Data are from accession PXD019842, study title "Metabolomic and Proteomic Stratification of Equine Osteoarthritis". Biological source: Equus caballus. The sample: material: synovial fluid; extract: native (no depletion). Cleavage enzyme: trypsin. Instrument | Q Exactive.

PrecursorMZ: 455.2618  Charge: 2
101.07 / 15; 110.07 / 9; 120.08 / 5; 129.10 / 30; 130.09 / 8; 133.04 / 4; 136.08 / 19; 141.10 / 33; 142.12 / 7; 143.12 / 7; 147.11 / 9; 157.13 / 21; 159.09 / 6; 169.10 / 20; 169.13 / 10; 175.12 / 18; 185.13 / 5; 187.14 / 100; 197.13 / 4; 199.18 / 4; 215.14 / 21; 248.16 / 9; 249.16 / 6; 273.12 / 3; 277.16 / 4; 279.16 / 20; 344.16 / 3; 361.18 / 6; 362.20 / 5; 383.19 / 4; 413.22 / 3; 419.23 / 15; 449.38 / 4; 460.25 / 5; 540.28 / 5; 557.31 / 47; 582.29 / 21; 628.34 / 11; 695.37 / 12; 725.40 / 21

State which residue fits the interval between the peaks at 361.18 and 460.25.
The two peaks differ by 99.07; this matches valine (V), residue mass 99.07.

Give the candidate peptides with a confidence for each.
ALPAPVE(cam)R 0.90

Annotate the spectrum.
- 175.12: y1
- 361.18: y2
- 460.25: y3
- 557.31: y4
- 279.16: y4^2
- 628.34: y5
- 725.40: y6
- 185.13: b2
- 344.16: y2-NH3
- 540.28: y4-NH3
- 157.13: a2
- 383.19: internal PVE(cam)